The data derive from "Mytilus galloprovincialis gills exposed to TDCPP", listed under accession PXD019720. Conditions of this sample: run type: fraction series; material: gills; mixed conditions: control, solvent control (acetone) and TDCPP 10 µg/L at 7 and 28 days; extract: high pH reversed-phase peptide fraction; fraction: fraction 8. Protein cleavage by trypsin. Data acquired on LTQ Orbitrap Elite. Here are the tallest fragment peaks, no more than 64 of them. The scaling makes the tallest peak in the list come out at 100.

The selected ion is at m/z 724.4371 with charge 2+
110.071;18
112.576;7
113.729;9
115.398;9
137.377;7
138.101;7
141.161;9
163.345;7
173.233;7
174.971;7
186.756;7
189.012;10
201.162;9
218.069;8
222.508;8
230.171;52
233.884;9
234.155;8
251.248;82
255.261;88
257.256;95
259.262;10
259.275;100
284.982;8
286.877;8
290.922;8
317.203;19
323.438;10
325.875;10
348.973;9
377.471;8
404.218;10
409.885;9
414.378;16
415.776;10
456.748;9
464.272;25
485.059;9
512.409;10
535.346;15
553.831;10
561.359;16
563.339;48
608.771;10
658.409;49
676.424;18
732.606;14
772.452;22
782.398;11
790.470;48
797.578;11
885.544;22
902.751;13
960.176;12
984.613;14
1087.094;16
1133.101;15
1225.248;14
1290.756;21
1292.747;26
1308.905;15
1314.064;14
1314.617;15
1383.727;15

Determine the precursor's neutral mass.
It comes to 1446.860 Da, via (m/z − 1.00728) × 2.

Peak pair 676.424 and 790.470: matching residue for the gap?
Measured gap 114.046 versus residue mass 114.043: a match to asparagine (N).

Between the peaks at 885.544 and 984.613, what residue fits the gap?
The difference is 99.069, which corresponds to valine (V), residue mass 99.068.

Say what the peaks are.
561.359 -> y(3) +NAK(tmt), 658.409 -> y(4) +P, 772.452 -> y(5) +N, 885.544 -> y(6) +L, 984.613 -> y(7) +V, 317.203 -> b(1) +(tmt)-S, 464.272 -> b(2) +F, 563.339 -> b(3) +V, 676.424 -> b(4) +L, 790.470 -> b(5) +N, 535.346 -> a(3), 230.171 -> whole tag

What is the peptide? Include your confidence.
* (tmt)-SFVLNPNAK(tmt) | near certain

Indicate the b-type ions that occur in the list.
b1, b2, b3, b4 and b5.

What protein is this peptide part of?
Ataxin-2 C-terminal domain-containing protein (MGAL_10B054916, A0A8B6FC12), residues 210 to 218.

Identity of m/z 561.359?
The m/z 561.359 peak is y(3), meaning the last 3 residues (NAK), charge 1+.